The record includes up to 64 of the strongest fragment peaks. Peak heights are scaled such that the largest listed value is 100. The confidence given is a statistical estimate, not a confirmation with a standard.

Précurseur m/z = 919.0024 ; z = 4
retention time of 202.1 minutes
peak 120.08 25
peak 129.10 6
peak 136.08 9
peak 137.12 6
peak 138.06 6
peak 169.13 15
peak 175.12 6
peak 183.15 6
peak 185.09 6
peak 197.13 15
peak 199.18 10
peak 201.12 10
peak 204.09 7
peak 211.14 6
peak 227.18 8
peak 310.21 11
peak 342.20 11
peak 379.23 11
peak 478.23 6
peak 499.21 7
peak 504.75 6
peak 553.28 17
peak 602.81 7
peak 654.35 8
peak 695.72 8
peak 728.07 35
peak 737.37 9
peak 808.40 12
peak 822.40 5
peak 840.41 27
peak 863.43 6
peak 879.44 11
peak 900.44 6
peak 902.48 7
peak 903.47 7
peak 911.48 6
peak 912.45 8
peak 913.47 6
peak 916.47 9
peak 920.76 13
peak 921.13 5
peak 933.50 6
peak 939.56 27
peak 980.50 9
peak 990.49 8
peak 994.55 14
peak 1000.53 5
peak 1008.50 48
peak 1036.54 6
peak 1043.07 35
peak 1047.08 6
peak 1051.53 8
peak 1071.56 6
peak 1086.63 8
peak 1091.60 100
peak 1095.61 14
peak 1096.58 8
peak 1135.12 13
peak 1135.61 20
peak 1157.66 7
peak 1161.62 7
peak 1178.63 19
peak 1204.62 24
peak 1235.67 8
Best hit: ILDPNTGEPAPVLSSPPPADVSTFLAFPSPEKLLR 90%
Elemental formula: C169H266N40O51 | Calculated mass: 3671.9451 Da | Precursor mass error: +9.6 ppm | Intensity explained: 67% | From protein: Ran GTPase-activating protein 1 (RANGAP1, P46060) | Measured neutral mass: 3671.980 Da | Stretches of unproven order: P4-T6, G7-E8, P9-A10, P11-V12, P18-L25, P28-L34
Peak identities:
120.08,imm. F
169.13,internal PV-CO
175.12,y1
185.09,internal SP
197.13,internal PV
199.18,a2
201.12,internal LS
227.18,b2
310.21,internal PVL
342.20,b3
478.23,internal PPPAD
499.21,internal PNTGE
654.35,b6
695.72,y19+++
728.07,y20+++
822.40,b8-H2O
840.41,b8
939.56,y8
980.50,a10
990.49,b10-H2O
994.55,y18++
1008.50,b10
1043.07,y19++
1086.63,y9
1091.60,y20++
1135.12,y21++
1135.61,y21++ 13C
1157.66,y10
1178.63,y22++
1204.62,b12

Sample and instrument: Organism of origin: Homo sapiens. Recorded for this sample: material: prostate tissue, FFPE radical prostatectomy; extract: whole cell protein extract, FASP digest; method: super-SILAC spike-in, SAX fractionation, Q Exactive. The peptides result from digestion with trypsin. The spectra were recorded with HCD fragmentation.